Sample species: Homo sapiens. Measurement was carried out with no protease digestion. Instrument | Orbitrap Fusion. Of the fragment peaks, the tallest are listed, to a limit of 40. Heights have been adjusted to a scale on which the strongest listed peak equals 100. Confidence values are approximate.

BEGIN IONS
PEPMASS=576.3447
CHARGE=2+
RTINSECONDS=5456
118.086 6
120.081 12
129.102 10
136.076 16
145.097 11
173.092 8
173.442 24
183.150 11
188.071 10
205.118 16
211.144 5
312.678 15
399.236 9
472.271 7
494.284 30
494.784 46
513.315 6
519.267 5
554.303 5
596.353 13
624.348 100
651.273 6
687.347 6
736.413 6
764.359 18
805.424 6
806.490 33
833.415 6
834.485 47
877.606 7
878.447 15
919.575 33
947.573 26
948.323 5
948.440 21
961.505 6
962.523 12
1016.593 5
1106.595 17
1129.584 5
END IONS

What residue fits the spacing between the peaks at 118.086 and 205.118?
Difference 87.032, in line with serine (S) (residue mass 87.032).

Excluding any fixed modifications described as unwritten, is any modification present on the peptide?
No, none to report.

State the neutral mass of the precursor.
A neutral mass of 1150.675 Da follows from (m/z − 1.00728) × 2.

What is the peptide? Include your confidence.
RELPQPLLSV
Assignment confidence: 99%
Could also be: none in contention

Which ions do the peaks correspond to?
118.086: y1 | 205.118: y2 | 399.236: b3 | 624.348: b5 | 312.678: b5++ | 834.485: b7 | 947.573: b8 | 1016.593: b9-H2O | 596.353: a5 | 806.490: a7 | 919.575: a8